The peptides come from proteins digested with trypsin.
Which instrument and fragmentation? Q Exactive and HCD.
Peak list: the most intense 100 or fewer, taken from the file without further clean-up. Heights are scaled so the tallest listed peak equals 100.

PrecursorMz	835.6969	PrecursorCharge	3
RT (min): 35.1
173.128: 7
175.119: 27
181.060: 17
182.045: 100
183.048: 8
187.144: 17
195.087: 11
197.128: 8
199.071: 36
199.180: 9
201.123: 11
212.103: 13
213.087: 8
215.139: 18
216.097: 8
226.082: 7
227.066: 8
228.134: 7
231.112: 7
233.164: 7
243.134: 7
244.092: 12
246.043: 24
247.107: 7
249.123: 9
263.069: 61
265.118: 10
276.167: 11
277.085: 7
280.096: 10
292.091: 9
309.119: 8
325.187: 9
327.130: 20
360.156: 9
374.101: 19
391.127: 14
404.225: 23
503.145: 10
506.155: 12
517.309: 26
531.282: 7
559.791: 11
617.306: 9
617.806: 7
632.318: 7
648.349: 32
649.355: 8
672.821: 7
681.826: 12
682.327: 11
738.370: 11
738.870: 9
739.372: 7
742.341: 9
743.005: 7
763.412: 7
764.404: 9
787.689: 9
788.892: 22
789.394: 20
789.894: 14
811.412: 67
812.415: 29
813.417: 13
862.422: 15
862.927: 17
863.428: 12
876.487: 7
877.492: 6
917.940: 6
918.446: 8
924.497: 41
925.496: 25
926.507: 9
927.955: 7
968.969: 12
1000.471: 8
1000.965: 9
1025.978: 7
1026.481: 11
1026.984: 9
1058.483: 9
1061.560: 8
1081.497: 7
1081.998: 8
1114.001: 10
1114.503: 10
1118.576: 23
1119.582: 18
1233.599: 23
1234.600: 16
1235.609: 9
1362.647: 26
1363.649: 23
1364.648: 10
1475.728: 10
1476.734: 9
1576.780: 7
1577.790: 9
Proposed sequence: DM(+15.99)QDM(+15.99)EFTIEDGHLYMLQTR
Conf.: 0.99
Chemical formula: C105H161N27O38S3
Error: +1.2 ppm
Matched intensity: 69%
Backbone bonds with an ion: 17 of 19
Order taken from the database: D1-M2, M5-E6
What each peak is:
* 175.12 = y1
* 276.17 = y2
* 404.23 = y3
* 517.31 = y4
* 648.35 = y5
* 811.41 = y6
* 924.50 = y7
* 1061.56 = y8
* 531.28 = y8²⁺
* 1118.58 = y9
* 559.79 = y9²⁺
* 1233.60 = y10
* 617.31 = y10²⁺
* 1362.65 = y11
* 681.83 = y11²⁺
* 1475.73 = y12
* 738.37 = y12²⁺
* 1576.78 = y13
* 788.89 = y13²⁺
* 862.42 = y14²⁺
* 1000.47 = y16²⁺
* 263.07 = b2
* 391.13 = b3
* 506.16 = b4
* 672.82 = y11-H2O²⁺
* 917.94 = y15-H2O²⁺
* 199.07 = b2-CH4SO
* 327.13 = b3-CH4SO
* 374.10 = b3-NH3
* 187.14 = internal TI-CO
* 195.09 = internal GH
* 197.13 = internal TI-H2O
* 215.14 = internal TI
* 216.10 = internal QD-CO
* 231.11 = internal FT-H2O
* 243.13 = internal IE
* 244.09 = internal QD
* 249.12 = internal FT
* 277.09 = internal M(+15.99)E
* 617.81 = y10²⁺ M+1
* 649.36 = y5 M+1
* 682.33 = y11²⁺ M+1
* 738.87 = y12²⁺ M+1
* 739.37 = y12²⁺ M+2
* 789.39 = y13²⁺ M+1
* 789.89 = y13²⁺ M+2
* 812.42 = y6 M+1
* 813.42 = y6 M+2
* 862.93 = y14²⁺ M+1
* 863.43 = y14²⁺ M+2
* 918.45 = y15-H2O²⁺ M+1
* 925.50 = y7 M+1
* 926.51 = y7 M+2
* 1000.97 = y16²⁺ M+1
* 1119.58 = y9 M+1
* 1234.60 = y10 M+1
* 1235.61 = y10 M+2
* 1363.65 = y11 M+1
* 1364.65 = y11 M+2
* 1476.73 = y12 M+1
* 1577.79 = y13 M+1